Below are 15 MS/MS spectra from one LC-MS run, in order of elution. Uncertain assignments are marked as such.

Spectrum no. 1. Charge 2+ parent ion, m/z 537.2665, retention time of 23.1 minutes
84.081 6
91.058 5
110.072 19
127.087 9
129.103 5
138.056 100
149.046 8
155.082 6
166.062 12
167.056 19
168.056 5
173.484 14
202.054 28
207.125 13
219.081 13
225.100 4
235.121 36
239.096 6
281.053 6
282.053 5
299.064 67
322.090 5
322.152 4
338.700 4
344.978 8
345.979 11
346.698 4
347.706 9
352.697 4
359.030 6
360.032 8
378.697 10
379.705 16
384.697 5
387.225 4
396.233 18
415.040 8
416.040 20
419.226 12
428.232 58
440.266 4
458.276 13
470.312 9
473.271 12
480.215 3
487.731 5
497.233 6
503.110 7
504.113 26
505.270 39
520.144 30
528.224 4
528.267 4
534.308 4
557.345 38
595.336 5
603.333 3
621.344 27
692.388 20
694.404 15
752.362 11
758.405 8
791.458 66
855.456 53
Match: no confident match

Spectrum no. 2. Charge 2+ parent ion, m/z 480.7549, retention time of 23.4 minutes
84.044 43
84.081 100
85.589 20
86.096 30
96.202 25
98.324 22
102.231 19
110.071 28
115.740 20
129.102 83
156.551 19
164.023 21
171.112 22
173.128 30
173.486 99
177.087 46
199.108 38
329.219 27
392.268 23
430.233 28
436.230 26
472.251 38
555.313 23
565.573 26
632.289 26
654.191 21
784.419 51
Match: KLSPETQSA (85%)
PTMs: none
Organism: Homo sapiens
Residues whose order the peaks leave open: K1-S3, P4-E5, T6-Q7
Ion assignments: {"y2": 177.087, "y6": 632.289, "b3": 329.219, "b5": 555.313, "b7": 784.419, "b8 2+": 436.230, "imm E-H2O": 84.044, "imm K-NH3": 84.081, "imm L/I": 86.096}

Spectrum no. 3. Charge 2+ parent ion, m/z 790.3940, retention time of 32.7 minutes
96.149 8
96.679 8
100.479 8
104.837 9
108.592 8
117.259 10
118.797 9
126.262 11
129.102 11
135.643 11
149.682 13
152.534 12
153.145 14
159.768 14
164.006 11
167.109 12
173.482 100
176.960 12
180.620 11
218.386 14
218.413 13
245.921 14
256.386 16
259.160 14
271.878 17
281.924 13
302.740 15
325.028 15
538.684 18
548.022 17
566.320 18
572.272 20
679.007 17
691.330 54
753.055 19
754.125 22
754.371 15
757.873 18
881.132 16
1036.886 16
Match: unknown

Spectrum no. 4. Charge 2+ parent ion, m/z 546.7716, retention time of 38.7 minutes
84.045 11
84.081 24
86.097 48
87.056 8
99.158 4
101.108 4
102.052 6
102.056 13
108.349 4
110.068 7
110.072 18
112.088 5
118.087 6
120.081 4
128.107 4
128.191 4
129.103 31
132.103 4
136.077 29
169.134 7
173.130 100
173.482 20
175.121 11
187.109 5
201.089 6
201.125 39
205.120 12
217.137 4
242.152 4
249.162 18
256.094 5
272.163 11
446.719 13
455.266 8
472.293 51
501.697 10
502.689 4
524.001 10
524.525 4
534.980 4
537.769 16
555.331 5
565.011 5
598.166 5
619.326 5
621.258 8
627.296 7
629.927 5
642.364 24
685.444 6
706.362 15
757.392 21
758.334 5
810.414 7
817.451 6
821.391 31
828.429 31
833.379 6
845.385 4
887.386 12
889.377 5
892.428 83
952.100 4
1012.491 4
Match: SLADSM[Oxidation]PSLR (95%)
PTMs: oxidation on M6
Organism: Homo sapiens
Residues whose order the peaks leave open: S1-L2, P7-L9
Ion assignments: {"y1": 175.121, "y4": 472.293, "y5": 619.326, "y6": 706.362, "y7": 821.391, "y8": 892.428, "y8 2+": 446.719, "b2": 201.125, "b3": 272.163, "b6": 621.258, "y4-NH3": 455.266, "y5-CH4SO": 555.331, "y6-CH4SO": 642.364, "y7-CH4SO": 757.392, "y8-CH4SO": 828.429, "a2": 173.130, "precursor-H2O 2+": 537.769, "imm L/I": 86.097, "imm R-NH3": 112.088}

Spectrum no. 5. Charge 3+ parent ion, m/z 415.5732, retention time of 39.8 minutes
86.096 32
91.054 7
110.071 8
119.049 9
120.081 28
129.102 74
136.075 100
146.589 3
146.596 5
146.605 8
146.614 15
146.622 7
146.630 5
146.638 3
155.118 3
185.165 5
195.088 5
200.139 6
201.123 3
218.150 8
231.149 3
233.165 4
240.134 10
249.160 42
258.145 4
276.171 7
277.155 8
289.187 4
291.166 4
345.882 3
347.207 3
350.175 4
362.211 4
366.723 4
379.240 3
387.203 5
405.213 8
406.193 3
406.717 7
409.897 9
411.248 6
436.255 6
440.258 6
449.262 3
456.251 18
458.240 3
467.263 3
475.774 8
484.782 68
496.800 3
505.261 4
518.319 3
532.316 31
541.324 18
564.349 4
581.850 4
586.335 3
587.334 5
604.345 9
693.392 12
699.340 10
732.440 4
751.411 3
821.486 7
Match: YIFKEKFAKA (99%)
PTMs: none
Organism: Homo sapiens
Residues whose order the peaks leave open: K9-A10
Ion assignments: {"y2": 218.150, "y3": 289.187, "y4": 436.255, "y5": 564.349, "y6": 693.392, "y7": 821.486, "y7 2+": 411.248, "y8 2+": 484.782, "y9 2+": 541.324, "b2": 277.155, "y2-H2O": 200.139, "y2-NH3": 201.123, "y8-H2O 2+": 475.774, "y9-H2O 2+": 532.316, "a2": 249.160, "precursor-NH3 3+": 409.897, "internal-KE-H2O": 240.134, "internal-KE": 258.145, "internal-FK": 276.171, "internal-KFA": 347.207, "internal-FKE-H2O": 387.203, "internal-FKE": 405.213, "imm L/I": 86.096, "imm F": 120.081, "imm Y": 136.075}

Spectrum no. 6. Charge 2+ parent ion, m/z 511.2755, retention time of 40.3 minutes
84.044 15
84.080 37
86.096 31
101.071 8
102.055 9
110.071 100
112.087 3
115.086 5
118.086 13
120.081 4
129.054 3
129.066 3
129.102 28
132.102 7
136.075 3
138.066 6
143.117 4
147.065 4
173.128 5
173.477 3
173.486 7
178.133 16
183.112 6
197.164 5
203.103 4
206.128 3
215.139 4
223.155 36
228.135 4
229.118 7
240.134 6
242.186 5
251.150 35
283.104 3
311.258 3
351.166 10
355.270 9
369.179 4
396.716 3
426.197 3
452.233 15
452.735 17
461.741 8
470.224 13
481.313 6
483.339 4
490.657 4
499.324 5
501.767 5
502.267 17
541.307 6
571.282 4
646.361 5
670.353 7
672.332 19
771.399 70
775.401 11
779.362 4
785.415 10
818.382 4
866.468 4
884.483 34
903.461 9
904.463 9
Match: HLTSNSHIL (60%)
Ion assignments: {"y1": 132.102, "y6": 670.353, "y7": 771.399, "y8": 884.483, "b2": 251.150, "y8-H2O": 866.468, "a2": 223.155, "precursor-H2O 2+": 502.267, "internal-LT": 215.139, "imm L/I": 86.096, "imm H": 110.071}
Apparently also in the isolation window: KLLGSM[Oxidation]EQV [z=2] - y1 118.086, b2 242.186, b3 355.270, b5 499.324, b6 646.361, b7 775.401, y7 779.362, b8 903.461

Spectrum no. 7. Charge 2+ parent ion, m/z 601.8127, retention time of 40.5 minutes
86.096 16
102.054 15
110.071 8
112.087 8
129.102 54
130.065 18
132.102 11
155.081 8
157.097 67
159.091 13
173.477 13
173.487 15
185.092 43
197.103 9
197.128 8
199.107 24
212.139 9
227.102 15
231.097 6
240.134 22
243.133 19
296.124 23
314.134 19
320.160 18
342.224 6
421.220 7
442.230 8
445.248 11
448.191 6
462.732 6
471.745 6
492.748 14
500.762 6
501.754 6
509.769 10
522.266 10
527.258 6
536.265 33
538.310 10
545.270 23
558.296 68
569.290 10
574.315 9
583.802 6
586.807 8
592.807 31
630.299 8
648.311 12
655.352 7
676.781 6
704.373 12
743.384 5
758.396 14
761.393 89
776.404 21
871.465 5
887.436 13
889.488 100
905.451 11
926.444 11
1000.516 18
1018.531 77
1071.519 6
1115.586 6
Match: SPEKGRWTEL (99%)
PTMs: none
Organism: Homo sapiens
Residues whose order the peaks leave open: none
Ion assignments: {"y1": 132.102, "y5": 704.373, "y6": 761.393, "y7": 889.488, "y7 2+": 445.248, "y8": 1018.531, "y8 2+": 509.769, "y9": 1115.586, "y9 2+": 558.296, "b2": 185.092, "b3": 314.134, "b4": 442.230, "b6": 655.352, "b7 2+": 421.220, "b8 2+": 471.745, "b9": 1071.519, "b9 2+": 536.265, "y2-H2O": 243.133, "y6-H2O": 743.384, "y8-H2O": 1000.516, "y8-H2O 2+": 500.762, "b3-H2O": 296.124, "b9-H2O 2+": 527.258, "a2": 157.097, "precursor-H2O 2+": 592.807, "internal-PE-CO": 199.107, "internal-PE": 227.102, "internal-TE": 231.097, "internal-KGR": 342.224, "imm L/I": 86.096, "imm E": 102.054, "imm R-NH3": 112.087, "imm W": 159.091}

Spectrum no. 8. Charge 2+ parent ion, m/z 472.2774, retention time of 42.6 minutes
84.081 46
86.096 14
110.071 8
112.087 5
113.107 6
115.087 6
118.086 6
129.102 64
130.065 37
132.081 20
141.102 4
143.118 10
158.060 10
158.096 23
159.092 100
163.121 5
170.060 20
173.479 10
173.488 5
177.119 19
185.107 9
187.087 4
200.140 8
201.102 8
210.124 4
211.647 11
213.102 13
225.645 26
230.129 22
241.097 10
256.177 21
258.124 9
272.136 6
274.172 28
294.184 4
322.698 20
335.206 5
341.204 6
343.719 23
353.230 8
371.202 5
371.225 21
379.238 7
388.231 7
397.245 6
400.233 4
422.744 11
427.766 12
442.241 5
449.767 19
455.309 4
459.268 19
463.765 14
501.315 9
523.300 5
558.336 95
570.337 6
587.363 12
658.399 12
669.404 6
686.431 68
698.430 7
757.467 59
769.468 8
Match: WAKGIRNV (98%)
PTMs: none
Organism: Homo sapiens
Residues whose order the peaks leave open: R6-N7
Ion assignments: {"y1": 118.086, "y3": 388.231, "y4": 501.315, "y5": 558.336, "y6": 686.431, "y6 2+": 343.719, "y7": 757.467, "y7 2+": 379.238, "b2": 258.124, "y3-NH3": 371.202, "y6-NH3": 669.404, "y6-NH3 2+": 335.206, "a2": 230.129, "precursor-NH3 2+": 463.765, "internal-AK": 200.140, "internal-KGIR": 455.309, "imm K-NH3": 84.081, "imm L/I": 86.096, "imm R-NH3": 112.087, "imm W": 159.092}

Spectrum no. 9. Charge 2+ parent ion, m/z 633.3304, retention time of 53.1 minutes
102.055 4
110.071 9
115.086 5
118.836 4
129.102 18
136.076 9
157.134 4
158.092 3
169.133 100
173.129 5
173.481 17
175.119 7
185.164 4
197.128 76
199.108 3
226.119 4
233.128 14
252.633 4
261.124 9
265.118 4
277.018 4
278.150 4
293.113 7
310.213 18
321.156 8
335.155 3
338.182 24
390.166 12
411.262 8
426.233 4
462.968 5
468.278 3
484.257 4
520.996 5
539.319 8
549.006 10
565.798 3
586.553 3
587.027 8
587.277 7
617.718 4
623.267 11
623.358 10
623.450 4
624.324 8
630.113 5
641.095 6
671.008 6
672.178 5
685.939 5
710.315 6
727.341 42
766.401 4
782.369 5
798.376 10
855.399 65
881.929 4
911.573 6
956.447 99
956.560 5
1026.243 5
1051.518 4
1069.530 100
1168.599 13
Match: unassigned

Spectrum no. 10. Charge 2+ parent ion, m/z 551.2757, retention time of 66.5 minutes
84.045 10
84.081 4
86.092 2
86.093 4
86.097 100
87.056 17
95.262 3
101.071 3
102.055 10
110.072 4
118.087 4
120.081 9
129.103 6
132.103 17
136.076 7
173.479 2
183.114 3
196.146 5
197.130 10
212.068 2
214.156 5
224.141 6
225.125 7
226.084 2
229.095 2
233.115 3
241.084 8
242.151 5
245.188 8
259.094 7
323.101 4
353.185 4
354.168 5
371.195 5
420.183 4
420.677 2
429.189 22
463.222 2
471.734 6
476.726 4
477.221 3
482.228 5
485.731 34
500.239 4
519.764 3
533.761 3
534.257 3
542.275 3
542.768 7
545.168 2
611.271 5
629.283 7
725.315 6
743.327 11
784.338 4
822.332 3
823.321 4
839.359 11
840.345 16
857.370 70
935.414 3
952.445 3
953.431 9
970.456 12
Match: QLEEENNLL (99%)
PTMs: none
Organism: Homo sapiens
Residues whose order the peaks leave open: Q1-L2
Ion assignments: {"y1": 132.103, "y2": 245.188, "b2": 242.151, "b3": 371.195, "b4": 500.239, "b5": 629.283, "b6": 743.327, "b7": 857.370, "b8": 970.456, "b2-H2O": 224.141, "b2-NH3": 225.125, "b3-H2O": 353.185, "b3-NH3": 354.168, "b4-H2O": 482.228, "b5-H2O": 611.271, "b6-H2O": 725.315, "b7-H2O": 839.359, "b7-NH3": 840.345, "b8-H2O": 952.445, "b8-NH3": 953.431, "a1": 101.071, "a2": 214.156, "precursor-H2O 2+": 542.275, "precursor-NH3 2+": 542.768, "internal-NN": 229.095, "internal-EE-H2O": 241.084, "internal-EE": 259.094, "imm E-H2O": 84.045, "imm L/I": 86.097, "imm N": 87.056, "imm E": 102.055}

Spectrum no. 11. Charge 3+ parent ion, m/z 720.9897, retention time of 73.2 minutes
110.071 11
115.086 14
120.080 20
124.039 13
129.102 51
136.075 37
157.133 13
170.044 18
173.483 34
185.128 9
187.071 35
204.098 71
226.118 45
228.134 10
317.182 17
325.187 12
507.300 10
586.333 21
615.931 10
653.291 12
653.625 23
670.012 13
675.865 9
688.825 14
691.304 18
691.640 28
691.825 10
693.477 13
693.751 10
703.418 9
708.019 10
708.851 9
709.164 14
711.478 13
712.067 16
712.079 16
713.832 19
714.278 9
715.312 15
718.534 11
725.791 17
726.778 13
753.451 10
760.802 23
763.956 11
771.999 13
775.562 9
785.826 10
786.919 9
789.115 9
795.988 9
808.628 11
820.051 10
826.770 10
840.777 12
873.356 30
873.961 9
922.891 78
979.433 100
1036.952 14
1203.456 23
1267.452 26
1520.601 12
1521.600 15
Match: not identified

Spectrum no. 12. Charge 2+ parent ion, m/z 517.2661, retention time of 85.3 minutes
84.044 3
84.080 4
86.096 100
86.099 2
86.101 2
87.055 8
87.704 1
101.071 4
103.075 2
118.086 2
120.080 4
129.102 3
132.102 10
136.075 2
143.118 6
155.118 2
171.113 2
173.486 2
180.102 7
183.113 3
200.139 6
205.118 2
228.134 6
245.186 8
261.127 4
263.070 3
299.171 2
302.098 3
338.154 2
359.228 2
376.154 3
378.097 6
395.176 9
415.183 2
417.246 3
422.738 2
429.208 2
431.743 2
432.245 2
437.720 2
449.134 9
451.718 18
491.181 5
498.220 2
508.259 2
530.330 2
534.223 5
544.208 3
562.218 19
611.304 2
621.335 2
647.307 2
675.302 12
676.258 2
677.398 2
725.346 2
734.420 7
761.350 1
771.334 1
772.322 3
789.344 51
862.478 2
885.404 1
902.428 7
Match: IM[Oxidation]DDAINIL (99%)
PTMs: oxidation on M2
Organism: Homo sapiens
Residues whose order the peaks leave open: I1-M2
Ion assignments: {"y1": 132.102, "y2": 245.186, "y3": 359.228, "b2": 261.127, "b3": 376.154, "b4": 491.181, "b5": 562.218, "b6": 675.302, "b7": 789.344, "b8": 902.428, "b5-CH4SO": 498.220, "b5-H2O": 544.208, "b6-CH4SO": 611.304, "b7-CH4SO": 725.346, "b7-H2O": 771.334, "b7-NH3": 772.322, "b8-NH3": 885.404, "a5": 534.223, "a6": 647.307, "a7": 761.350, "precursor-H2O 2+": 508.259, "internal-IN-CO": 200.139, "internal-IN": 228.134, "internal-M[Oxidation]D": 263.070, "internal-AIN": 299.171, "internal-DDA": 302.098, "internal-M[Oxidation]DD": 378.097, "internal-DDAI": 415.183, "internal-M[Oxidation]DDA": 449.134, "imm L/I": 86.096, "imm N": 87.055}

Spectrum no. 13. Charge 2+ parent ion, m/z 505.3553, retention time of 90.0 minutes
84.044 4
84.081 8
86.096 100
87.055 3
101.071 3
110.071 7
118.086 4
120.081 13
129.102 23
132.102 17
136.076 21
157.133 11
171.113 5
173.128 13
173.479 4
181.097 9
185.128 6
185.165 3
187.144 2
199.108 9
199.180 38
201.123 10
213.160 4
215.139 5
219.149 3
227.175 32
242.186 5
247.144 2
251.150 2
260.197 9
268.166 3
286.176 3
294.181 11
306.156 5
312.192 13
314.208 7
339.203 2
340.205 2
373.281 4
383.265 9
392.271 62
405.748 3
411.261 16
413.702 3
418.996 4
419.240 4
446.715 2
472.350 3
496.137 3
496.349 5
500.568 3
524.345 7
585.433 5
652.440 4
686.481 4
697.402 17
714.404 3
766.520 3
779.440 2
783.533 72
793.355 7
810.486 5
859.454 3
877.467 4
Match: ILPTLVIKL (99%)
PTMs: none
Organism: Homo sapiens
Residues whose order the peaks leave open: none
Ion assignments: {"y1": 132.102, "y2": 260.197, "y3": 373.281, "y4": 472.350, "y5": 585.433, "y6": 686.481, "y7": 783.533, "y7 2+": 392.271, "b2": 227.175, "y2-H2O": 242.186, "y7-H2O 2+": 383.265, "a2": 199.180, "precursor-H2O 2+": 496.349, "internal-PT-CO": 171.113, "internal-PT-H2O": 181.097, "internal-LV-CO": 185.165, "internal-TL-CO": 187.144, "internal-PT": 199.108, "internal-LV": 213.160, "internal-TL": 215.139, "internal-LPT-H2O": 294.181, "internal-LPT": 312.192, "internal-TLV": 314.208, "internal-PTLV": 411.261, "internal-PTLVI": 524.345, "internal-PTLVIK": 652.440, "imm K-NH3": 84.081, "imm L/I": 86.096}

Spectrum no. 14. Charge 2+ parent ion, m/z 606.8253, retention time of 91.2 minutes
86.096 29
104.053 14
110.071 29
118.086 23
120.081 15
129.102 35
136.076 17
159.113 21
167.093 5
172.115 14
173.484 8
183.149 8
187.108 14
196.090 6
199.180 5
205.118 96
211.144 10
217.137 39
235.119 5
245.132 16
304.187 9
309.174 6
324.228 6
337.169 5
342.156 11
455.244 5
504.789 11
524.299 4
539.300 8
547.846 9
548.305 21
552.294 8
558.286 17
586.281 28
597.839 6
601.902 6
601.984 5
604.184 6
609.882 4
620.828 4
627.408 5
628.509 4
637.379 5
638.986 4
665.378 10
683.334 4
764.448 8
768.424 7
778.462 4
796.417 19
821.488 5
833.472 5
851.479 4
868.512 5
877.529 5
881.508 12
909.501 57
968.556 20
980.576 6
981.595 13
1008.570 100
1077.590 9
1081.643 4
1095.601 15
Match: none found
Part of the spectrum fits: MLFGHPLLVSV [z=2] - y1 118.086, y2 205.118, b2 245.132, y3 304.187, b5 586.281, y6 627.408, b6 683.334, b7 796.417, y8 821.488, b8 909.501, y9 968.556, b9 1008.570, y10 1081.643, b10 1095.601

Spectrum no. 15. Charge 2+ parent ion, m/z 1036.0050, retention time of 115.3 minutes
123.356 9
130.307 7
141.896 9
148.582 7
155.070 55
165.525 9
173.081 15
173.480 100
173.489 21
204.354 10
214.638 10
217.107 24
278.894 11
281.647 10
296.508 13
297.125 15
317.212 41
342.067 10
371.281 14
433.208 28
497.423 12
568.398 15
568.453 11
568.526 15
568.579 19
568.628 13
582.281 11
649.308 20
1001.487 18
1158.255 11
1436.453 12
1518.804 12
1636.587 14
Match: unassigned

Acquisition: Sampled organism(s): Homo sapiens. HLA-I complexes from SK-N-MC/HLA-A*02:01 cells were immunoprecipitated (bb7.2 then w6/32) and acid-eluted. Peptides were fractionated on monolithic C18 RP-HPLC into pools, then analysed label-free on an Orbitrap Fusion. Experimental condition: run type: fraction series; strain: SK-N-MC expressing HLA-A*02:01; material: cells; health: Ewing sarcoma; treatment: interferon gamma; dose: 100 IU/mL; time: 24 h; extract: HLA class I peptides (bb7.2 immunoprecipitation); fraction: 8. Measurement was carried out with no protease digestion. Acquired on Orbitrap Fusion with HCD.